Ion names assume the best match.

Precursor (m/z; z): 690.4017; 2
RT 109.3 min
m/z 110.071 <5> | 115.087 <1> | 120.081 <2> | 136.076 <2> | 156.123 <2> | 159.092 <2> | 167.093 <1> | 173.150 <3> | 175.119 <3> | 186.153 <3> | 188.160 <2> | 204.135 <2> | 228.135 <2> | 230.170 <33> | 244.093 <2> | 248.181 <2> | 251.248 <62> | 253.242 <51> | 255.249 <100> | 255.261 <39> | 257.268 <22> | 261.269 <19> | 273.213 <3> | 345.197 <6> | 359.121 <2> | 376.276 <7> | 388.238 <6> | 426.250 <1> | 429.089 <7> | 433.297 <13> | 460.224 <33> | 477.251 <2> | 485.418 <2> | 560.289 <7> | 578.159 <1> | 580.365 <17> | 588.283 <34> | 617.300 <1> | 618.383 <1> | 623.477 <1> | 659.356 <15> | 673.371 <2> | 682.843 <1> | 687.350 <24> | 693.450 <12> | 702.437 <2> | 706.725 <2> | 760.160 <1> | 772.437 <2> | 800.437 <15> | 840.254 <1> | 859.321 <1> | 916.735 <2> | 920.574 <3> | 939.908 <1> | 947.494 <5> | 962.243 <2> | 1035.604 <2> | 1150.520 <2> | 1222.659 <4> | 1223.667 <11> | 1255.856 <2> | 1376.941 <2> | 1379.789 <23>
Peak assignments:
| m/z | ion |
|---|---|
| 588.283 | b3 |
| 230.170 | cleaved tag |
| 460.224 | b2 |
| 687.350 | b4 |
| 1379.789 | precursor |
| 580.365 | y3 |
| 659.356 | a4 |
| 800.437 | b5 |
| 433.297 | y2 |
| 693.450 | y4 |
| 376.276 | y1 |
| 560.289 | a3 |
| 345.197 | b1 |
| 947.494 | b6 |
| 920.574 | y6 |
| 772.437 | a5 |
| 120.081 | imm F |
| 1035.604 | y7 |
Sequences that fit:
1) [+229.1629]-DDQVIFGK[+229.1629], secure, 99%
Formula: C57[13C]8H104N12[15N]2O18
Precursor mass error: +1.9 ppm
Intensity explained: 40%
Backbone bonds with an ion: 7 of 7
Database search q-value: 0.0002
Protein match: Secernin-2 (A0A3Q2DVV1)
Precursor neutral mass: 1378.789 Da

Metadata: This sample is of Cyprinodon variegatus origin. Experimental condition: run type: fraction series; material: liver; sex: male; TMT mix: 5 ethinyl estradiol 100 ng/L pools and 5 solvent control (DMSO) pools; time: 7 days exposure. Cleavage enzyme: trypsin. Source instrument: LTQ Orbitrap Elite.